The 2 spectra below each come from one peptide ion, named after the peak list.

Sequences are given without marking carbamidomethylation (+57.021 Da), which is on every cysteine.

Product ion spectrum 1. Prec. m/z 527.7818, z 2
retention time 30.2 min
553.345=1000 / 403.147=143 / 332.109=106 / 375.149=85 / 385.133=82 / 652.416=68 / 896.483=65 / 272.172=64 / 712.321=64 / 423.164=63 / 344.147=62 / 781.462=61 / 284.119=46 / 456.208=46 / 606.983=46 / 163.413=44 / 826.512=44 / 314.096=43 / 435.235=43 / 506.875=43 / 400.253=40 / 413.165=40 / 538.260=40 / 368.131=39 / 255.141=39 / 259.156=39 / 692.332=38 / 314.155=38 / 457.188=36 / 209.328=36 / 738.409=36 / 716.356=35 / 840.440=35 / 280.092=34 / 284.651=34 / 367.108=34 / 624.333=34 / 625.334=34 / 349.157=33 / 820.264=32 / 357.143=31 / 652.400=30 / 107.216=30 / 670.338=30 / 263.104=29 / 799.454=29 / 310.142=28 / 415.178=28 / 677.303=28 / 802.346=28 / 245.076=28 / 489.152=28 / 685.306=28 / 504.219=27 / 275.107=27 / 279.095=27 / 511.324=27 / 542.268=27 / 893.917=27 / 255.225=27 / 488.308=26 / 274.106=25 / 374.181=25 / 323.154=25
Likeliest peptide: ASDEVPLAPR [99%]
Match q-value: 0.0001
Source protein: Adenosine 3'-phospho 5'-phosphosulfate transporter 1 (SLC35B2, Q8TB61)
Peak labels: 553.345 = y5 | 403.147 = b4 | 332.109 = internal-SDE | 375.149 = a4 | 385.133 = b4-18 | 652.416 = y6 | 896.483 = y8 | 272.172 = y2 | 344.147 = internal-DEV | 781.462 = y7 | 314.096 = internal-SDE-18 | 255.141 = y2-17 | 245.076 = internal-DE | 274.106 = b3

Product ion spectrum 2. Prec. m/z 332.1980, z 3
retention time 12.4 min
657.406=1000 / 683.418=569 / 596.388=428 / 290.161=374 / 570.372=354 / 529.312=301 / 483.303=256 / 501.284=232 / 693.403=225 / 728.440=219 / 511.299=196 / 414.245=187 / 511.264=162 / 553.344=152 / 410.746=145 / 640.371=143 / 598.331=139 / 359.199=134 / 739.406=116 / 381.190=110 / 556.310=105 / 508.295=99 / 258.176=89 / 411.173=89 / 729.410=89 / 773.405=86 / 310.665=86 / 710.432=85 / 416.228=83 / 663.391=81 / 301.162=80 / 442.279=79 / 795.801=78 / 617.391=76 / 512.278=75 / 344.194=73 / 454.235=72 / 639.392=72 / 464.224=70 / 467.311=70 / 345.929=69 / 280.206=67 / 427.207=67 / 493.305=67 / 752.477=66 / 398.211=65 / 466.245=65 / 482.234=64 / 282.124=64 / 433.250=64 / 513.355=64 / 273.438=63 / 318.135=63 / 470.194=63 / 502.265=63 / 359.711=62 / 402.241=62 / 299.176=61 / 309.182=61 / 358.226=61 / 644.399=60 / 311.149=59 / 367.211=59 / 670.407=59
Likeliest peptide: HSLSGRPLK [90%]
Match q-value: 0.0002
Source protein: Heterogeneous nuclear ribonucleoprotein M (HNRNPM, P52272)
Peak labels: 657.406 = y6 | 570.372 = y5 | 414.245 = internal-LSGR | 553.344 = y5-17 | 640.371 = y6-17 | 359.199 = b7-18^2+ | 310.665 = b6-18^2+ | 416.228 = b8-17^2+ | 301.162 = internal-SGR | 639.392 = y6-18 | 464.224 = b5-18 | 752.477 = y7-18 | 482.234 = b5 | 513.355 = y4

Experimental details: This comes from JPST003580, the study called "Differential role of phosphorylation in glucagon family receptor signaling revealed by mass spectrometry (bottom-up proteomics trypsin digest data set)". The material is from Homo sapiens. Peptides were generated by digestion with trypsin.